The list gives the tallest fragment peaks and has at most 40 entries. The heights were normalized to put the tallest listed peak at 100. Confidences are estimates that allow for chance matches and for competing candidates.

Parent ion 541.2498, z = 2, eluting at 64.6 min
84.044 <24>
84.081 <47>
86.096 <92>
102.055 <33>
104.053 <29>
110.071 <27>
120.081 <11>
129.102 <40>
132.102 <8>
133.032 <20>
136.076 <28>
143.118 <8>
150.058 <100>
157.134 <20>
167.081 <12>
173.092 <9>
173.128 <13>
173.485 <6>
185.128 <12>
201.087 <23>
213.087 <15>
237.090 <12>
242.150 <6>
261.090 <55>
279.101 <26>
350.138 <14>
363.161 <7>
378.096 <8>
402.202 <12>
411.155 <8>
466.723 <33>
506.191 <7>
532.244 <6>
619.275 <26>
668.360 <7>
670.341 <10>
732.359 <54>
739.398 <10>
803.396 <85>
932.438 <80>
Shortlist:
#1 KM[Oxidation]DDLLAEM (99%)
Modifications: oxidation on M2 | Molecular formula: C44H76N10O17S2 | Monoisotopic mass: 1080.4831 Da | Precursor error: +1.8 ppm | Cleavages seen: 5 of 8 | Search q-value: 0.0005 | Source protein: Peroxisomal targeting signal 1 receptor (PEX5, P50542) | Residues: 83-91 | Measured neutral mass: 1080.485 Da
Peak assignments:
mz,ion
150.058,y(1)
86.096,immonium L/I
803.396,b(7)
932.438,b(8)
261.090,y(2)-H2O
732.359,b(6)
84.081,immonium K-NH3
102.055,immonium E
466.723,b(8)++
104.053,immonium M
619.275,b(5)
279.101,y(2)
84.044,immonium E-H2O
201.087,internal AE
157.134,internal LA-CO
350.138,y(3)
185.128,internal LA
402.202,b(7)++
739.398,b(7)-CH4SO
173.092,internal AE-CO
378.096,internal M[Oxidation]DD
668.360,b(6)-CH4SO
506.191,b(4)
532.244,prec-H2O++

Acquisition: Species of origin: Homo sapiens. Sample conditions: run type: fraction series; strain: SK-N-MC expressing HLA-A*02:01; material: cells; health: Ewing sarcoma; treatment: interferon gamma; dose: 100 IU/mL; time: 24 h; extract: HLA class I peptides (bb7.2 immunoprecipitation); fraction: 6. Peptides analyzed as is, no protease digest. Run on Orbitrap Fusion, fragmented with HCD.